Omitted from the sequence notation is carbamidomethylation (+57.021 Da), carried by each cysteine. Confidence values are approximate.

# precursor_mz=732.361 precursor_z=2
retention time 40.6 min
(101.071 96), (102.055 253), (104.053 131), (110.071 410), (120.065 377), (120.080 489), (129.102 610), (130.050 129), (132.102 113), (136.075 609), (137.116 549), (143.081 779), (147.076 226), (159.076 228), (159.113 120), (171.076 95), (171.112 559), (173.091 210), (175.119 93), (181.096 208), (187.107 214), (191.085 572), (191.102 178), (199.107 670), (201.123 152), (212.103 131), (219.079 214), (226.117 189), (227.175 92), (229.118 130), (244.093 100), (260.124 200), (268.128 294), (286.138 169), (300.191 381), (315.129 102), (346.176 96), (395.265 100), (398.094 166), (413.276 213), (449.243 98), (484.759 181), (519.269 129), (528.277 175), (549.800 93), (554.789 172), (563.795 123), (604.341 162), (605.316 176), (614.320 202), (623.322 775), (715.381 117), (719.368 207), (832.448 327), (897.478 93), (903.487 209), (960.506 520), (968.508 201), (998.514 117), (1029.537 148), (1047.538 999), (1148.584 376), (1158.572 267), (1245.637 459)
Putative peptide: SMPTSGALDRVASAT
Confidence: 0.99
Modified residues: none | From protein: Phosphoglucomutase-1 (PGM1, P36871) | Species: Homo sapiens | Neutral mass: 1462.707 Da
Ions assigned: 120.065: y1; 191.102: y2; 604.341: y6; 719.368: y7; 832.448: y8; 903.487: y9; 960.506: y10; 1047.538: y11; 1148.584: y12; 1245.637: y13; 623.322: y13²⁺; 219.079: b2; 102.055: y1-H2O; 173.091: y2-H2O; 260.124: y3-H2O; 1029.537: y11-H2O; 614.320: y13-H2O²⁺; 191.085: a2; 268.128: int PTS-H2O; 286.138: int PTS; 104.053: Imm-M

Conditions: Sampled organism(s): Homo sapiens. Sample details: material: cell lysate; method: SILAC, Q Exactive; silac pair: MCF-10A vs MCF-7. Fragmentation = HCD.